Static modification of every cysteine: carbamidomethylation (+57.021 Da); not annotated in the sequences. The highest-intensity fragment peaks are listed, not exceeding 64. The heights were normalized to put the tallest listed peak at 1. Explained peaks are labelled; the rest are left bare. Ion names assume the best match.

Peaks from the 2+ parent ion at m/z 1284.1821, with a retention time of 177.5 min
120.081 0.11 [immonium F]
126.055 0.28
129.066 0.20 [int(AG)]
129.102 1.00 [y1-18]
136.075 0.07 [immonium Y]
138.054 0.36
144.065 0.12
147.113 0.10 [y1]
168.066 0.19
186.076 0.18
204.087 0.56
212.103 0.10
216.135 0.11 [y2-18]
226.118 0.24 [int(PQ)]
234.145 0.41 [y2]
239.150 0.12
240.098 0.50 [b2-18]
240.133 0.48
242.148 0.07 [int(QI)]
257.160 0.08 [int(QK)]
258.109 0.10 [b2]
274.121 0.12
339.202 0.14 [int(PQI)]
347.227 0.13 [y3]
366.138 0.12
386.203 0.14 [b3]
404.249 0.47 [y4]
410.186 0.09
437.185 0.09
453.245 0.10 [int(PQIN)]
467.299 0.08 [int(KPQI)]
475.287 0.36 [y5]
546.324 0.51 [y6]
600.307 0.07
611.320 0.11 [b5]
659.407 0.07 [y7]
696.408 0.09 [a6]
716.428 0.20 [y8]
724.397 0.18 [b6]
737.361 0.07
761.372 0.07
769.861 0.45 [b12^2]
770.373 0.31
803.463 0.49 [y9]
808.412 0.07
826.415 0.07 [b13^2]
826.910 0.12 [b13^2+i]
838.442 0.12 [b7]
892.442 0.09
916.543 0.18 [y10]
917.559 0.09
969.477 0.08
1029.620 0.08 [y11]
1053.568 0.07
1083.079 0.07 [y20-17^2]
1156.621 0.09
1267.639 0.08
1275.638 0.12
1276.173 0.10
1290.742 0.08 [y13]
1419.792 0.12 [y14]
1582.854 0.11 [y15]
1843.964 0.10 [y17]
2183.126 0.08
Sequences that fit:
1) (+42.01)-SQKPQINFYENFLLSGIAAGISK: 0.99
Modified residues: acetylation on the N-terminus
Chemical formula: C118H183N29O35
Monoisotopic mass: 2566.3431 Da
Explained intensity: 64%
Bond coverage: 19 of 22
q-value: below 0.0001
Source protein: ADP/ATP translocase (DPMN_012459, A0A9D4N724)
Protein positions: 2-24
Measured neutral mass: 2566.350 Da
Order not fixed by the main ion series: S1-Q2, P4-Q5, N11-F12

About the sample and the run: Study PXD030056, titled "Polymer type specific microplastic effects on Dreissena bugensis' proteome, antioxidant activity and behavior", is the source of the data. organism=Dreissena rostriformis bugensis. Quagga mussels (Dreissena bugensis) were exposed for nine days to microplastic particles of polyamide, polyethylene terephthalate, polystyrene or polylactic acid, or to ground mussel shell as a natural particle control. Behaviour, antioxidant enzyme activity and the digestive gland proteome were compared between exposure groups. Conditions of this sample: material: digestive gland. For digestion, trypsin was used. The mass spectrometer was Q Exactive HF-X.